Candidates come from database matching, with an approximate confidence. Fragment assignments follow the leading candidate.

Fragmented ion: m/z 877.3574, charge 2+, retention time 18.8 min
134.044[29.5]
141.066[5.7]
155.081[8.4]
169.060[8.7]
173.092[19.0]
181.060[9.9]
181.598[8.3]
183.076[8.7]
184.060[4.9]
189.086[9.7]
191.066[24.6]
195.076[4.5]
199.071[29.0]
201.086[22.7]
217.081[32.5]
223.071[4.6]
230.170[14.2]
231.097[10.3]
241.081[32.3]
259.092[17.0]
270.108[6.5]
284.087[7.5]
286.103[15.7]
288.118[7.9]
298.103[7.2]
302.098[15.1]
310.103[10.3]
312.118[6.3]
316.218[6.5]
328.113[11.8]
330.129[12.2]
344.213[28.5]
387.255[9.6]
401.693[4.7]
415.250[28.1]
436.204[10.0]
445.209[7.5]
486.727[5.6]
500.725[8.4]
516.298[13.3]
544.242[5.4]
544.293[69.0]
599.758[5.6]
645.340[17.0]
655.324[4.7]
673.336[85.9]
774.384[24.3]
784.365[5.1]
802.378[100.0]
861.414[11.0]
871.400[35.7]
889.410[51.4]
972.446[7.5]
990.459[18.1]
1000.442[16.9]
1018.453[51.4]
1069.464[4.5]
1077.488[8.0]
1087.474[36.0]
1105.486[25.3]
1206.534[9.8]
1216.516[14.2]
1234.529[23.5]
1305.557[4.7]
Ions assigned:
mz,ion
134.044,y1 +D
191.066,y2 +G
344.213,b1 +(tmt)-N
415.250,b2 +A
544.293,b3 +E
673.336,b4 +E
802.378,b5 +E
889.410,b6 +S
1018.453,b7 +E
1105.486,b8 +S
1234.529,b9 +E
1305.557,b10 +A
302.098,y3-H2O
655.324,b4-H2O
784.365,b5-H2O
871.400,b6-H2O
1000.442,b7-H2O
1087.474,b8-H2O
1216.516,b9-H2O
316.218,a1
387.255,a2
516.298,a3
645.340,a4
774.384,a5
861.414,a6
990.459,a7
1077.488,a8
1206.534,a9
173.092,internal AE-CO
183.076,internal AE-H2O
189.086,internal ES-CO
199.071,internal ES-H2O
201.086,internal AE
217.081,internal ES
231.097,internal EE-CO
241.081,internal EE-H2O
259.092,internal EE
270.108,internal SEA-H2O
288.118,internal SEA
312.118,internal AEE-H2O
330.129,internal AEE
230.170,cleaved tag
First choice: (tmt)-NAEEESESEAEEGD
Estimated probability: 99%
Modified residues: a TMT 6/10/11-plex tag on the N-terminus | Molecular formula: C65[13C]4H105N16[15N]O36 | Precursor mass error: -0.6 ppm | Backbone bonds with an ion: 12 of 13 | Protein's organism: Rattus norvegicus | Measured neutral mass: 1752.700 Da | Order not fixed by the main ion series: none

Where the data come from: The origin of the sample is Rattus norvegicus. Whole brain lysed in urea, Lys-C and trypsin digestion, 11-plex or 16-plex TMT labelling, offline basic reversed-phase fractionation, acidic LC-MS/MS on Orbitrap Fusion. Protease for the digest: trypsin. Which instrument and fragmentation? Orbitrap Fusion and HCD.